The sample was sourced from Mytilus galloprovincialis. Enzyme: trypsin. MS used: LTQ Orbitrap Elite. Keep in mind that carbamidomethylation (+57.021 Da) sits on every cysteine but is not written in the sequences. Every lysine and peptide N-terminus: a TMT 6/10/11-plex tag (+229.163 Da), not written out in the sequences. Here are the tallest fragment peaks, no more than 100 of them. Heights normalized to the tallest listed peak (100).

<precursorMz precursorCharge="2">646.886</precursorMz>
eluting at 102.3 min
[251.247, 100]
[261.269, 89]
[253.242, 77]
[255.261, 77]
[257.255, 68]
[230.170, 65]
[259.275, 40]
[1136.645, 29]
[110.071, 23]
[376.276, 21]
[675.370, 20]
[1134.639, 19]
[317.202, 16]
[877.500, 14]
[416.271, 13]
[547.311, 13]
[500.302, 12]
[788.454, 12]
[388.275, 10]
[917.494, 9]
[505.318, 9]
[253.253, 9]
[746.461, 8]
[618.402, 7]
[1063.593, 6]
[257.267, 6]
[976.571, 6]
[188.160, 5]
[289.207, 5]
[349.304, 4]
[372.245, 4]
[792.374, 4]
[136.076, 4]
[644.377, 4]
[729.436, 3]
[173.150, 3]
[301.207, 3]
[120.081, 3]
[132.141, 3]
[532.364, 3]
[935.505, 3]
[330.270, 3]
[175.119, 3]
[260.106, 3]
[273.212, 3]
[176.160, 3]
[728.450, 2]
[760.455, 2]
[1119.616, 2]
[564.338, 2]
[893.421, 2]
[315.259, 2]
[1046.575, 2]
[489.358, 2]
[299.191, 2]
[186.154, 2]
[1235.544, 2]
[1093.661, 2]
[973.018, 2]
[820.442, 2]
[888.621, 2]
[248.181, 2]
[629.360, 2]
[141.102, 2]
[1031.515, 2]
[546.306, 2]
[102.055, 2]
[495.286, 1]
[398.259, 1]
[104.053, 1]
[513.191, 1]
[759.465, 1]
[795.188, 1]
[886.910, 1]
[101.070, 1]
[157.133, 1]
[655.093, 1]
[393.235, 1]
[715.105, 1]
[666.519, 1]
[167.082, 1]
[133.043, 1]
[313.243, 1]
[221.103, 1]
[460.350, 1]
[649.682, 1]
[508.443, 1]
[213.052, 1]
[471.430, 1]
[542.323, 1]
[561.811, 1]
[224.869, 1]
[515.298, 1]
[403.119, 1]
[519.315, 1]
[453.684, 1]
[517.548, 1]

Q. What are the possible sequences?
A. SVMQLEK
Conf.: very strong

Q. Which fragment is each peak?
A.
- 101.070: immonium Q
- 102.055: immonium E
- 104.053: immonium M
- 230.170: tag ion
- 289.207: a1
- 317.202: b1
- 376.276: y1
- 388.275: a2
- 398.259: b2-H2O
- 416.271: b2
- 505.318: y2
- 519.315: a3
- 547.311: b3
- 618.402: y3
- 675.370: b4
- 728.450: y4-H2O
- 729.436: y4-NH3
- 746.461: y4
- 760.455: a5
- 788.454: b5
- 877.500: y5
- 917.494: b6
- 976.571: y6

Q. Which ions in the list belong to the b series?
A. b1, b2, b3, b4, b5 and b6.

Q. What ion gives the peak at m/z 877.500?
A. m/z 877.500 corresponds to y5, i.e. the last 5 residues (MQLEK), charge 1+.

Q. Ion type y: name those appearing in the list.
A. y1, y2, y3, y4, y5 and y6.

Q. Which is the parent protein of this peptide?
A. Dynein heavy chain, axonemal (MGAL_10B071738, A0A8B6E1I1), residues 969 to 975 (not unique: other genes encoding it, 1).